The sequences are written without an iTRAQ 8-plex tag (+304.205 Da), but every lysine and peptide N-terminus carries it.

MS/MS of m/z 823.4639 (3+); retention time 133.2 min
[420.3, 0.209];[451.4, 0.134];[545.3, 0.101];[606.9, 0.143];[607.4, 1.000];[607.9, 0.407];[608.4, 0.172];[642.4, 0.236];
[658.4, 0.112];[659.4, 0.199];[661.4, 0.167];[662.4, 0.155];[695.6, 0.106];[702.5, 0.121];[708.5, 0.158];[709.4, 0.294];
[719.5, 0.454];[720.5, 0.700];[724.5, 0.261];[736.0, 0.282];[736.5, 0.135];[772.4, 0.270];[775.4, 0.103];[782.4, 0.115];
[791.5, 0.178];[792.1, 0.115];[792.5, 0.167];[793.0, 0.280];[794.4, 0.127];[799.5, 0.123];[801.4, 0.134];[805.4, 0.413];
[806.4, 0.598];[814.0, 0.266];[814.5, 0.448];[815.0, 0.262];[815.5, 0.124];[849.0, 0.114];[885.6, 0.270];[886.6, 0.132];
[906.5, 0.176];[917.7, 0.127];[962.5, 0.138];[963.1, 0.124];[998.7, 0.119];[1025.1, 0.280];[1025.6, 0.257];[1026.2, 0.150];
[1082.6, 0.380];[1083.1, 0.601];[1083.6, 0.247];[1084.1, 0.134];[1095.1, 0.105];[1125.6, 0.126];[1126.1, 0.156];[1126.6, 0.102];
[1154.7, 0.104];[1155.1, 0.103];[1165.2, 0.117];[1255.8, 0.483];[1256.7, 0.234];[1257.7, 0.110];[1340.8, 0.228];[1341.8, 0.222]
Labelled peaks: b5++ at 607.4; b13++ at 1083.1; y10 at 1255.8; y14++ at 1025.1; y6 at 772.4; y7 at 885.6; y10 isotope at 1256.7; b1 at 420.3; b10++ at 906.5; b11++ at 962.5; y7 isotope at 886.6; y8 at 998.7; b9++ at 849.0; y5 at 658.4; y4 at 545.3
Best match: DFKVDQEIINIIQER (0.99)
Mods: only the fixed ones; Backbone bonds with an ion: 8 of 14; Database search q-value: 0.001; Source protein: NADH dehydrogenase [ubiquinone] 1 beta subcomplex subunit 10 (Ndufb10, A6HCX0); Position in protein: 95-109; Measured neutral mass: 2467.370 Da; Stretches of unproven order: F2-D5, Q6-E7, I12-Q13, E14-R15

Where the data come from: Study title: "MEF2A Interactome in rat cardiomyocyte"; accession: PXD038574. The sample originates from Rattus norvegicus. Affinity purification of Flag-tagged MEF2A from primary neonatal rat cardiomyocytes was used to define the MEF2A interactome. Conditions of this sample: strain: Sprague Dawley; material: primary neonatal cardiomyocytes; treatment: anti-Flag immunoprecipitation; medium: DMEM/F12 with 10% fetal bovine serum; mixed conditions: 3 Flag-MEF2A transfected and 3 non-transfected control IPs. The protease here was trypsin. Setup: Orbitrap Fusion, CID. Fragment m/z values are accurate only to about 0.5.